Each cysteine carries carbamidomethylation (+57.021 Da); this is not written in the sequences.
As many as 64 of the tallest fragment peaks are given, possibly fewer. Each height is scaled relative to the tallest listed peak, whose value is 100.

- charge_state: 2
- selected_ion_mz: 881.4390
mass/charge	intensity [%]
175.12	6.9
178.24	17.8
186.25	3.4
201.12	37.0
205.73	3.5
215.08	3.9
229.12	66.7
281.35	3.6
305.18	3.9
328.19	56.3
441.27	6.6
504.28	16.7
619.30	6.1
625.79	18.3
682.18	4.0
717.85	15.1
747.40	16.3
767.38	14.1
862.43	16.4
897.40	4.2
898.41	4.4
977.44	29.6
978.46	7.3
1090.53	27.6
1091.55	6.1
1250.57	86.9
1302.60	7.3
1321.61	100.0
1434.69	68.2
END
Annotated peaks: y1 +R (175.12) | y4 +ESI (504.28) | y5 +D (619.30) | y6 +K (747.40) | y7 +D (862.43) | y8 +D (977.44) | y9 +L (1090.53) | y10 +C (1250.57) | y10²⁺ (625.79) | y11 +A (1321.61) | y12 +L (1434.69) | y12²⁺ (717.85) | y13²⁺ +V (767.38) | b2 +DL (229.12) | b3 +V (328.19) | b4 +L (441.27) | a2 (201.12)
Candidate sequences:
- DLVLACLDDKDESIR, probability 99%
Theoretical neutral mass: 1760.8615 Da
Matched intensity: 89%
Bond coverage: 11 of 14
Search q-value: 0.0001
Neutral mass: 1760.863 Da
Residues whose order the peaks leave open: D1-L2, E12-I14

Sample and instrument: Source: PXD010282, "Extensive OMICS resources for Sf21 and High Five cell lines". The study covers Spodoptera frugiperda and Trichoplusia ni. Conditions of this sample: strain: High Five; material: cells; extract: tryptic peptides, high pH reversed-phase prefractionated; method: MaxQuant Andromeda peak list, HCD FTMS. Proteins were subjected to digestion with trypsin. Note that fragments of known charge are reported as if singly charged.